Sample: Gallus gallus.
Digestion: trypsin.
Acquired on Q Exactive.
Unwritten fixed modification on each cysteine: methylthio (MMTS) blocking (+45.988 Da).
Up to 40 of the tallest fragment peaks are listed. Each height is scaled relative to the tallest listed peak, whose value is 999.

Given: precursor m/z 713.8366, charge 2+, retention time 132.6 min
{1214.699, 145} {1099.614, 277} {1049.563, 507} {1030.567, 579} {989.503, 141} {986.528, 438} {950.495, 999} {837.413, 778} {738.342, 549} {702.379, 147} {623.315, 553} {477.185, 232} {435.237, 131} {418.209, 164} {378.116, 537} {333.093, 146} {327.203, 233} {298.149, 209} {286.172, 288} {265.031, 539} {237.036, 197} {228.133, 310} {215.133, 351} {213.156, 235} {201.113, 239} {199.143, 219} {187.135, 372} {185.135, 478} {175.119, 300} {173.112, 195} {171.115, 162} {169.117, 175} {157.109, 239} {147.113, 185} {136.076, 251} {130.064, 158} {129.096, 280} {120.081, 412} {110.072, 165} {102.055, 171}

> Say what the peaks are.
* 175.119 = y1 +R
* 435.237 = y3 +PY
* 623.315 = y5 +ST
* 738.342 = y6 +D
* 837.413 = y7 +V
* 950.495 = y8 +L
* 1049.563 = y9 +V
* 265.031 = b2 +N[Deamidated]C
* 378.116 = b3 +I
* 477.185 = b4 +V
* 157.109 = y1-H2O
* 418.209 = y3-NH3
* 237.036 = a2
* 136.076 = Y immonium

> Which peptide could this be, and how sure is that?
{"N[Deamidated]CIVLVDSTPYR": "99%"}

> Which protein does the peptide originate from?
40S ribosomal protein S8 (RPS8, A0A8V1A8R2), residues 158 to 169 (shared; other genes: 1).

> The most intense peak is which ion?
m/z: 950.495 | Ion: y8 | Description: the last 8 residues (LVDSTPYR), charge 1+

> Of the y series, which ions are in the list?
y1, y3, y5, y6, y7, y8 and y9.